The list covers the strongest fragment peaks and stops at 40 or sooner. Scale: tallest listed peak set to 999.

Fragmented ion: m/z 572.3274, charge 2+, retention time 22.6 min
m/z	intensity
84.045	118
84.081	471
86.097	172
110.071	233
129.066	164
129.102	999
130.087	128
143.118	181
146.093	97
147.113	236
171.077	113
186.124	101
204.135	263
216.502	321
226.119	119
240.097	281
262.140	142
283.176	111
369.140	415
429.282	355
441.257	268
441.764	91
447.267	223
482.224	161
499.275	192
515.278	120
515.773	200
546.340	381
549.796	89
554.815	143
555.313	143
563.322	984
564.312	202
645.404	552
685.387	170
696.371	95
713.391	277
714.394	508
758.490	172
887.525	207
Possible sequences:
  QQEIVVSRGK, 0.99
Mods: none
Elemental formula: C48H86N16O16
Mass error: -0.5 ppm
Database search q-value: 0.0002
Protein: Splicing factor 3B subunit 3 (Sf3b3, Q921M3)
Protein positions: 27-36
Organism: Mus musculus
Residues the ladder does not order: S7-R8
What each peak is: y1 = 147.113, y2 = 204.135, y4 = 447.267, y5 = 546.340, y6 = 645.404, y7 = 758.490, y8 = 887.525, b9^2 = 499.275, y1-H2O = 129.102, y1-NH3 = 130.087, y2-H2O = 186.124, b2-NH3 = 240.097, b3-NH3 = 369.140, b4-NH3 = 482.224, precursor-H2O^2 = 563.322, imm(E-H2O) = 84.045, imm(K-NH3) = 84.081, imm(L/I) = 86.097

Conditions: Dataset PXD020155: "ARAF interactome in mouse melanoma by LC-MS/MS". The biological material was derived from Mus musculus. Conditions of this sample: strain: NRAS-mutated mouse melanoma cells; material: cultured melanoma cells; medium: HAM F-12 with 10% fetal bovine serum; extract: anti-ARAF immunoprecipitation, on-bead tryptic digest. Digested with trypsin. Instrument: Q Exactive HF-X, HCD.